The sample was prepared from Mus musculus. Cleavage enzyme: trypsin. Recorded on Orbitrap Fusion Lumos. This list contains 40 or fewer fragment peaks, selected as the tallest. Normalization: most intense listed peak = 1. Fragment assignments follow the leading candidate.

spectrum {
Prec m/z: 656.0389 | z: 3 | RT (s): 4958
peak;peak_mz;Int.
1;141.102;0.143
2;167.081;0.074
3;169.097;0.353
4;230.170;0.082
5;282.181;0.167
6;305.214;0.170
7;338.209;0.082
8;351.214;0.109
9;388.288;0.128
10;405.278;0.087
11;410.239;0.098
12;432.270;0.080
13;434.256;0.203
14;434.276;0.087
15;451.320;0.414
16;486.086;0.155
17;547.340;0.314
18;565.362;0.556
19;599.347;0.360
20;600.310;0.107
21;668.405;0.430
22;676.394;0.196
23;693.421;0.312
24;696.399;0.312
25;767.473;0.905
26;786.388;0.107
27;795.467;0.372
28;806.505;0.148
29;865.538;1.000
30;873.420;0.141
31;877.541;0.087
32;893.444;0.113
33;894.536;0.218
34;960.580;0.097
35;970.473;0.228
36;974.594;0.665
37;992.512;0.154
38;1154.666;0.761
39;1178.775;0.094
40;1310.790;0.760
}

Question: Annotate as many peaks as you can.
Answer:
* 282.181 = int(PAL)
* 305.214 = whole tag
* 405.278 = a1
* 410.239 = int(PALQ)
* 451.320 = y1
* 565.362 = y2
* 599.347 = b3-H3PO4
* 676.394 = y3-NH3
* 693.421 = y3
* 696.399 = b4-H3PO4
* 795.467 = b5-H3PO4
* 806.505 = y4
* 877.541 = y5
* 893.444 = b5
* 894.536 = b6-H3PO4
* 974.594 = y6
* 992.512 = b6

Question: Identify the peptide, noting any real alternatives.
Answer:
  [TMTpro]-QPS[Phospho]PVVPALQNK[TMTpro], firm

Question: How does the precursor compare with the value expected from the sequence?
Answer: Using the theoretical m/z of 656.0388, one obtains an error of +0.2 ppm.